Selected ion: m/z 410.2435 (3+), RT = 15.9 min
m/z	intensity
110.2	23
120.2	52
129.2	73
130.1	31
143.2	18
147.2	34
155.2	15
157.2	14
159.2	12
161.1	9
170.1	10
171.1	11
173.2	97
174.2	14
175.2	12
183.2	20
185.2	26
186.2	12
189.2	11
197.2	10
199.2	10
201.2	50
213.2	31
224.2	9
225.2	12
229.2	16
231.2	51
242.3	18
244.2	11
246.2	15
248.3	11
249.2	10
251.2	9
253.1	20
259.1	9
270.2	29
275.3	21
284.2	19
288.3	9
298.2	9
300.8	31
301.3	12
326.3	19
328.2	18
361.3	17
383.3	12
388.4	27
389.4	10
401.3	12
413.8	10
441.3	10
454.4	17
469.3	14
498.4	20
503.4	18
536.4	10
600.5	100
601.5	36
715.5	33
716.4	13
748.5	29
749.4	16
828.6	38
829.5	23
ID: LSTVIDPDLKK
Certainty: 99%
Formula: C55H97N13O18; Calculated mass: 1227.7075 Da; Precursor mass error: +1.0 ppm; Bonds covered: 8 of 10; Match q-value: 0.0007; From protein: Iron-sulfur cluster carrier protein (Nmar_1234, A9A1F1); Organism: Nitrosopumilus maritimus; Observed mass: 1227.709 Da; Order not fixed by the main ion series: L1-S2, T3-V4
Annotated peaks:
y_1-H2O 129.2
y_1 147.2
a_2 173.2
b_2-H2O 183.2
b_2 201.2
y_2 275.3
b_3-H2O 284.2
y_5++ 300.8
b_4-H2O 383.3
y_3 388.4
y_3 M+1 389.4
b_4 401.3
y_4 503.4
y_5 600.5
y_5 M+1 601.5
y_6 715.5
y_6 M+1 716.4
y_7 828.6
y_7 M+1 829.5

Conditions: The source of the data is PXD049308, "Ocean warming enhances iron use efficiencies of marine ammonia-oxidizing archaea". This sample is of Nitrosopumilus maritimus SCM1 origin. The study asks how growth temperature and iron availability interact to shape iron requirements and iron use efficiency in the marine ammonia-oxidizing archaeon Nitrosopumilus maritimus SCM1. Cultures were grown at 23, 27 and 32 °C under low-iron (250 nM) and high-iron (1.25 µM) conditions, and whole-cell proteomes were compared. Sample details: strain: SCM1; material: whole cells; medium: trace metal clean medium with 1 mM ammonia. Enzyme used for proteolysis: trypsin. Acquisition was done on Orbitrap Fusion. Expect fragment mass errors of up to 0.5 m/z.